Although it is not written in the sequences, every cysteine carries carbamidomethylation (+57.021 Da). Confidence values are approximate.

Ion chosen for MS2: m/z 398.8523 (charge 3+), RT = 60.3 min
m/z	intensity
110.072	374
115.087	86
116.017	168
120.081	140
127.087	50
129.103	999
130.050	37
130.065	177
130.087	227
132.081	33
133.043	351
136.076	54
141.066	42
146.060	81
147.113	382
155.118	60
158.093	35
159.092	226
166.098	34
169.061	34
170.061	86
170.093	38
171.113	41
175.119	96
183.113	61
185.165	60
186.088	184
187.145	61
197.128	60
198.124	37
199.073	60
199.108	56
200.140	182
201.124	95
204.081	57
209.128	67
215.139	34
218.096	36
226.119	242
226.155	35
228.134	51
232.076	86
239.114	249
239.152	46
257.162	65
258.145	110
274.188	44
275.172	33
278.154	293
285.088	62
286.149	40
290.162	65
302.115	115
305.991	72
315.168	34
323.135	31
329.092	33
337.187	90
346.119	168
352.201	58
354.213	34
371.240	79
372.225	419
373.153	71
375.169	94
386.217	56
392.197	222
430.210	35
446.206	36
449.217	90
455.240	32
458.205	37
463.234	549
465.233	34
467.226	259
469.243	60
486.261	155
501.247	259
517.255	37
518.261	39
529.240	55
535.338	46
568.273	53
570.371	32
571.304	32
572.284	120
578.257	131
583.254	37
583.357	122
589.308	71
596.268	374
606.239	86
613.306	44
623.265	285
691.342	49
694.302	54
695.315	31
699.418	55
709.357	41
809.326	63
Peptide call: AKWDACANMK
Confidence: 99%
Modifications: only the fixed ones; Molecular formula: C50H79N15O15S2; Theoretical neutral mass: 1193.5321 Da; Error: +2.4 ppm; Matched intensity: 43%; Protein: Lysophospholipid acyltransferase 5 (LPCAT3, Q6P1A2); Position in protein: 311-320; Taxon: Homo sapiens; Neutral mass: 1193.535 Da
Annotation:
y1 +K: 147.113
y2 +M: 278.154
y3 +N: 392.197
y4 +A: 463.234
y5 +C: 623.265
y6 +A: 694.302
y7 +D: 809.326
b2 +AK: 200.140
b3 +W: 386.217
b4 +D: 501.247
b5 +A: 572.284
y1-H2O: 129.103
y1-NH3: 130.087
y3-NH3: 375.169
y4-NH3: 446.206
y5-NH3: 606.239
b2-NH3: 183.113
internal CAN: 346.119
internal WDA: 373.153
internal KWD: 430.210
C(cam) immonium: 133.043
W immonium: 159.092

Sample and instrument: Organism of origin: Homo sapiens. Sample conditions: strain: HEK293T; material: cells; method: Q Exactive, data-dependent MS/MS. Proteins were digested with trypsin. How were the ions fragmented? By HCD.